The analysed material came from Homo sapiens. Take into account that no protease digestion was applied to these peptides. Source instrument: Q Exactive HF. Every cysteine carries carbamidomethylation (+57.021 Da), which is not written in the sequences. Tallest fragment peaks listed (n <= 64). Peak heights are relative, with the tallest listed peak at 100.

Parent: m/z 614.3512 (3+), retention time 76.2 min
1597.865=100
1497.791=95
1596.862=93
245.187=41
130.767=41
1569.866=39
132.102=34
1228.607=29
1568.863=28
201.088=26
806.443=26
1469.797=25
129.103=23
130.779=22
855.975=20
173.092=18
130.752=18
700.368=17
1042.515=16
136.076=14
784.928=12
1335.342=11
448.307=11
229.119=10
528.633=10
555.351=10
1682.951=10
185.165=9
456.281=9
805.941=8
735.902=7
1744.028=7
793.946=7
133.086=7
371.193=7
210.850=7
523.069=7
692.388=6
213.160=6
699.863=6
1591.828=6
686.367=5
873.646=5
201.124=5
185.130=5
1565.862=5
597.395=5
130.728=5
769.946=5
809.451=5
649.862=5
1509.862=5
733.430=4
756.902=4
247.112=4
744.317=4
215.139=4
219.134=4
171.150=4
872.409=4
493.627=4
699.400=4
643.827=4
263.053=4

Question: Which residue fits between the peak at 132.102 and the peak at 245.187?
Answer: Peak-to-peak difference 113.085; matches leucine or isoleucine (L/I), residue mass 113.084.

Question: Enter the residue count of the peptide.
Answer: 17 residues in total.

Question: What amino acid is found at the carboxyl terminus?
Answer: Leucine or isoleucine, symbol L/I.

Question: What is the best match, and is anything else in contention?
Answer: AEADKNDKAVKDLVVLL
Reliability: 0.99

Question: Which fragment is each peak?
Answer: y1 = 132.102; a2 = 173.092; b2 = 201.088; y2 = 245.187; VKDL internal = 456.281; b13 2+ = 699.863; b7 = 744.317; b8 = 872.409; b10 = 1042.515; a14 = 1469.797; b14 = 1497.791; a15 = 1568.863; a15 isotope = 1569.866; b15 = 1596.862; b15 isotope = 1597.865

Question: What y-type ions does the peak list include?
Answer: y1 and y2.

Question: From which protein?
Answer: Heat shock protein HSP 90-beta (HSP90AB1, P08238), residues 642 to 658 (other genes whose proteins hold it: 1).